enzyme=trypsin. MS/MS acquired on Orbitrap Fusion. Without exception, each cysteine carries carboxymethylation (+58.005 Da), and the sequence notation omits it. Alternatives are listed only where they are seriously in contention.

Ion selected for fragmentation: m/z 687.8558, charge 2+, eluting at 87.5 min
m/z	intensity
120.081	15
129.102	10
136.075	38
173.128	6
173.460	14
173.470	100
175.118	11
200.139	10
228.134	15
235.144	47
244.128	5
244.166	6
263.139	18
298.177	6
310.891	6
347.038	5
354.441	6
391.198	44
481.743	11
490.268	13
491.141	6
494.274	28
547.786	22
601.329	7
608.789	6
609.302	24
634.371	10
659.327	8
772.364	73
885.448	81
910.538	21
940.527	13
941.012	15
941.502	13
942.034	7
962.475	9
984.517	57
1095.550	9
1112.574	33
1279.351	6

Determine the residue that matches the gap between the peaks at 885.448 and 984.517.
The difference is 99.069, which corresponds to valine (V), residue mass 99.068.

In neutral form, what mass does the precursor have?
Neutral mass = 2 × (m/z − 1.00728) = 1373.697 Da.

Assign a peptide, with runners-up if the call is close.
YVQVLYDFTAR 0.99

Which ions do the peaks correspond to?
120.081 imm F; 136.075 imm Y; 175.118 y(1); 200.139 int. VQ-CO; 228.134 int. VQ; 235.144 a(2); 263.139 b(2); 391.198 b(3); 490.268 b(4); 494.274 y(4); 547.786 y(9)-H2O++; 609.302 y(5); 772.364 y(6); 885.448 y(7); 984.517 y(8); 1095.550 y(9)-NH3; 1112.574 y(9)

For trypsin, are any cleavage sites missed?
No site was missed.

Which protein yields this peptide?
Epidermal growth factor receptor kinase substrate 8-like protein 2 (EPS8L2, A0A5G2QJE4), residues 682 to 692; it is shared, with other genes numbering 2.

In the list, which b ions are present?
b2, b3 and b4.